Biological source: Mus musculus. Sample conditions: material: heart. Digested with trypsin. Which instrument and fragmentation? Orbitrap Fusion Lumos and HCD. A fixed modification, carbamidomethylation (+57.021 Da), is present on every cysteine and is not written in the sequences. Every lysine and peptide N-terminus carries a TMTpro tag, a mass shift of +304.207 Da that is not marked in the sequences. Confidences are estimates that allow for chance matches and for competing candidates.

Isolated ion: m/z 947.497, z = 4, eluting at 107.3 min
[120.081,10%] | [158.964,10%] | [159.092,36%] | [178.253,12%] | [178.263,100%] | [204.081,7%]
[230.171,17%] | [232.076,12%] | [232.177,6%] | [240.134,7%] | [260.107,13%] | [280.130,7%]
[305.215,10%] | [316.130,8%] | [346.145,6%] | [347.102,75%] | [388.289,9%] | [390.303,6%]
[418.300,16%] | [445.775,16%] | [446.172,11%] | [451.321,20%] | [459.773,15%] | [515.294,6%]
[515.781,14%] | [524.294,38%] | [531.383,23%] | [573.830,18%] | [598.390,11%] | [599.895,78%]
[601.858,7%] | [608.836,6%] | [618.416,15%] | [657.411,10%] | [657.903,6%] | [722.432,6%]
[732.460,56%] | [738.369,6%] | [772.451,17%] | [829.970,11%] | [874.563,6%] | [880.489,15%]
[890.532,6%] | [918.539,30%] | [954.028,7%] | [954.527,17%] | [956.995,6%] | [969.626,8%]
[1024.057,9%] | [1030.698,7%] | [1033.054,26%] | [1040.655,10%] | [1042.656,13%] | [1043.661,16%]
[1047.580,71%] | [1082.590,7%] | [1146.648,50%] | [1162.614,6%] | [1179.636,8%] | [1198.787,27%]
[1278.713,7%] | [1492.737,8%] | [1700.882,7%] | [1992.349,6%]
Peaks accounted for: y1 (451.321), y2 (598.390), y3 (1030.698), y5 (1198.787), y5++ (599.895), y6++ (657.411), y8++ (772.451), y9++ (829.970), y10++ (880.489), y11++ (954.028), y13++ (1033.054), y14++ (1082.590), b1 (418.300), b2 (531.383), b3 (618.416), b4 (732.460), b5 (918.539), b6 (1047.580), b7 (1146.648), b10 (1492.737), y13-H2O++ (1024.057), a1 (390.303), CA-CO internal (204.081), CA internal (232.076), VC internal (260.107), WE internal (316.130), DMV internal (346.145), CAD internal (347.102), VCAD internal (446.172), imm F (120.081), imm W (159.092), tag ion (305.215)
Suggested sequence: LLSNWEVCADMVGTFTDTEDPAKFK
Posterior probability: 0.99
Mods: only the fixed ones | Elemental formula: C151[13C]21H267N33[15N]6O51S2 | Matched intensity: 63% | Bond coverage: 19 of 24 | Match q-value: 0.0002 | Protein's organism: Mus musculus | Precursor neutral mass: 3785.959 Da | Order taken from the database: C8-D10, G13-T14, T18-E19, P21-A22